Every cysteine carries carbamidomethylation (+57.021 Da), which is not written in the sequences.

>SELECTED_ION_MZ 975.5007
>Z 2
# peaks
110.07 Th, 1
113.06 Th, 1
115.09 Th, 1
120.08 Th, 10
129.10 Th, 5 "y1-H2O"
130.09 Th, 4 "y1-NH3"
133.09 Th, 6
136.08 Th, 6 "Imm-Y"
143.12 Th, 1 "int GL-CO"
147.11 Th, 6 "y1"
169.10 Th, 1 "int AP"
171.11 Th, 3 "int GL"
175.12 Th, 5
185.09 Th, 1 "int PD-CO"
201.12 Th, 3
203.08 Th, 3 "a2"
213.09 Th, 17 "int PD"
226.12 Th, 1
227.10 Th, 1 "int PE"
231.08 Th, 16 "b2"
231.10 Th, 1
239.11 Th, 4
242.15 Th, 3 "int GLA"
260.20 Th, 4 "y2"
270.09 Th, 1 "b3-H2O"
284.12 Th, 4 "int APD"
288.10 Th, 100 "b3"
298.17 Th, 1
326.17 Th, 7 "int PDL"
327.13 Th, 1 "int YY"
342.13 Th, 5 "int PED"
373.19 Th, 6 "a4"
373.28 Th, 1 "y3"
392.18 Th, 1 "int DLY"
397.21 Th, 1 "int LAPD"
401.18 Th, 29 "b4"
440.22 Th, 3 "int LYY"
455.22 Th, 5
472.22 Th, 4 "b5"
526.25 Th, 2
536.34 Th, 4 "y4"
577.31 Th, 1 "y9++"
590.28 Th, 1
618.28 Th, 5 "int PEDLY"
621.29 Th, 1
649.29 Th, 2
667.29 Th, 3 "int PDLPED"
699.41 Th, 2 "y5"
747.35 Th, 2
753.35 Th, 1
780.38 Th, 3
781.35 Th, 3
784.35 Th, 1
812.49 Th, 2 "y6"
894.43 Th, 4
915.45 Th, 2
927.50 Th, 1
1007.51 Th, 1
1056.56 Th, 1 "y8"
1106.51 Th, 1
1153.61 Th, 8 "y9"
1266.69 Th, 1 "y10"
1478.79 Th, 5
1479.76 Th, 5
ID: (fo)-AMGLAPDLPEDLYYLIK
Confidence: 90%
Not ruled out: none
Mods: formylation on the N-terminus | Elemental formula: C91H140N18O27S | Calculated monoisotopic mass: 1948.9856 Da | Explained intensity: 77% | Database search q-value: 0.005 | Protein match: Small ribosomal subunit protein uS15 (RpS13, Q962R6) | Position in protein: 77-93 | Organism: Spodoptera frugiperda | Residues the ladder does not order: A1-M2, P6-D7, E10-D11

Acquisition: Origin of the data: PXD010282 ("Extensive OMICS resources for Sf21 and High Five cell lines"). The study's record names Spodoptera frugiperda and Trichoplusia ni. Recorded for this sample: strain: Sf21; material: cells; extract: tryptic peptides, high pH reversed-phase prefractionated; method: MaxQuant Andromeda peak list, HCD FTMS. Digestion was done with trypsin. The software merged each recognised isotope cluster into one peak at charge 1.